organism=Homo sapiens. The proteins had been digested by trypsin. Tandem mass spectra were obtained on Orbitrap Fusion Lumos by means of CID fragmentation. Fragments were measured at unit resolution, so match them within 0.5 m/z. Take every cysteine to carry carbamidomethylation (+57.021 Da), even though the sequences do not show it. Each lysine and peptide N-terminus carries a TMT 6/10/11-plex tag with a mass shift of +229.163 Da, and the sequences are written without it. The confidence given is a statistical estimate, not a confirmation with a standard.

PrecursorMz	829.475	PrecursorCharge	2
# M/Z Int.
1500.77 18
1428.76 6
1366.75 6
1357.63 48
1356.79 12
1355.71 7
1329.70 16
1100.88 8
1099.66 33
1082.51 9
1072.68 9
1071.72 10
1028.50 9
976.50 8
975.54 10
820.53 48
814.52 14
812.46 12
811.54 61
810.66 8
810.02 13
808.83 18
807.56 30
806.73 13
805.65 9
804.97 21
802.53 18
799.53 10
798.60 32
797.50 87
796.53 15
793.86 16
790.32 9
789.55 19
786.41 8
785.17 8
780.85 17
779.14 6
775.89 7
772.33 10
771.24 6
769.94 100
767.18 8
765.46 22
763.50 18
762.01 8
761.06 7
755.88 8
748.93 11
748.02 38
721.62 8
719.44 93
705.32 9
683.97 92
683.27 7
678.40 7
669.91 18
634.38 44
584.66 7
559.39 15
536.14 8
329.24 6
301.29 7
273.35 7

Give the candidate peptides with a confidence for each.
VSVQRTQAPAVATT
Match confidence: secure
Other possibilities: -

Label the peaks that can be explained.
a1 (301.29), b1 (329.24), y6 (559.39), b10^2 (634.38), b11^2 (683.97), b12^2 (719.44), b13^2 (769.94), prec-H2O^2 (820.53), b7 (1028.50), a8 (1071.72), b8-NH3 (1082.51), b8 (1099.66), y13 (1329.70), b11 (1366.75)